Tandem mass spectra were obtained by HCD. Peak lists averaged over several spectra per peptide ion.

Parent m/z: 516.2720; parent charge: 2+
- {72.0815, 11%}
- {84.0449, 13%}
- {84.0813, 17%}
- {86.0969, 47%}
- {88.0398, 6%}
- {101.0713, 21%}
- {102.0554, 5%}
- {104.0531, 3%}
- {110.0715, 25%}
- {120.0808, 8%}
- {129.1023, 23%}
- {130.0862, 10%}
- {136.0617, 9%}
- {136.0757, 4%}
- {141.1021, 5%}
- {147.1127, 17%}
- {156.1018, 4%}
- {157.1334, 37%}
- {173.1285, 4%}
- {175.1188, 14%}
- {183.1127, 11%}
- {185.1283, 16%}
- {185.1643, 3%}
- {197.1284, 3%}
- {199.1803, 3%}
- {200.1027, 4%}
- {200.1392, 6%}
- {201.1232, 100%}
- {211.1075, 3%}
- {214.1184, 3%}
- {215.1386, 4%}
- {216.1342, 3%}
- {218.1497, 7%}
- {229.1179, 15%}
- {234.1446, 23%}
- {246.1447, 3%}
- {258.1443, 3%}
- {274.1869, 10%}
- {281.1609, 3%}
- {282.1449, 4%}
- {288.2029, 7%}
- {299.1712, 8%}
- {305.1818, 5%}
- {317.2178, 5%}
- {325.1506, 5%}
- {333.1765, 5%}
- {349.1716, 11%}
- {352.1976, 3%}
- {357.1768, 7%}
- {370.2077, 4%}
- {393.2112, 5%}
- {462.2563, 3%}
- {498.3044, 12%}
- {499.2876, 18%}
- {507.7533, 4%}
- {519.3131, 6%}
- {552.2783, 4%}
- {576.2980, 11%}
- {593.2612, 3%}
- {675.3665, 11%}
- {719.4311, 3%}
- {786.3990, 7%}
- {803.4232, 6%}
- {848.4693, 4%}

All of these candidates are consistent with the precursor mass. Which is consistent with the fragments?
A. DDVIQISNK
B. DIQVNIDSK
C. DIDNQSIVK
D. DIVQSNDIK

Candidate B.

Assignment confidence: confident, 99%
Peak identities:
mz,ion
201.1232,a2
86.0969,imm. L/I
129.1023,y1-H2O
234.1446,y2
101.0713,imm. Q
84.0813,imm. K-NH3
147.1127,y1
229.1179,b2
84.0449,imm. Q-NH3
675.3665,y6
349.1716,y3
72.0815,imm. V
576.2980,y5
130.0862,y1-NH3
786.3990,y7-NH3
357.1768,b3
88.0398,a1
803.4232,y7
393.2112,y7-H2O 2+
552.2783,b5-H2O
507.7533,p-NH3 2+
462.2563,y4
214.1184,VN internal
216.1342,y2-H2O
211.1075,b2-H2O